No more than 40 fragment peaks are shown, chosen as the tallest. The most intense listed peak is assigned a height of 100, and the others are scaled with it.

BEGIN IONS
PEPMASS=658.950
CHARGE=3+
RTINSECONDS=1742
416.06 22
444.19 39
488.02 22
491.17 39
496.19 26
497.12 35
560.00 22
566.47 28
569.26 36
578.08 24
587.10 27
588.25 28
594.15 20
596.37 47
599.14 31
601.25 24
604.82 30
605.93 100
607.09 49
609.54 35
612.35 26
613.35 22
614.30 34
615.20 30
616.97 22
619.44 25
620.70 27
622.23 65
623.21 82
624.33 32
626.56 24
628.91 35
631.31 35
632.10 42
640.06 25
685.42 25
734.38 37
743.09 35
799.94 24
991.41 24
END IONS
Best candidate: LQHQQLY(ph)YSQDDSNR
Certainty: fairly high, 85%
Other contenders: LQHQQLYY(ph)SQDDSNR [very low, 10%]
Elemental formula: C80H120N25O32P; Matched intensity: 22%; Taxon: Homo sapiens; Neutral mass: 1973.828 Da; Order not fixed by the main ion series: L1-L6, D12-R15
Annotated peaks for the first candidate:
* 491.17 = y4
* 734.38 = y6
* 614.30 = y9 2+
* 991.41 = b7
* 496.19 = b7 2+
* 578.08 = b8 2+
* 685.42 = b10 2+
* 743.09 = b11 2+
* 588.25 = y5-H2O
* 612.35 = b9-H2O 2+

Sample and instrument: organism=Homo sapiens. Digestion was done with trypsin. MS/MS on LTQ Orbitrap Velos, fragmentation by CID. Fragment masses are of low resolution, good to about 0.5 m/z.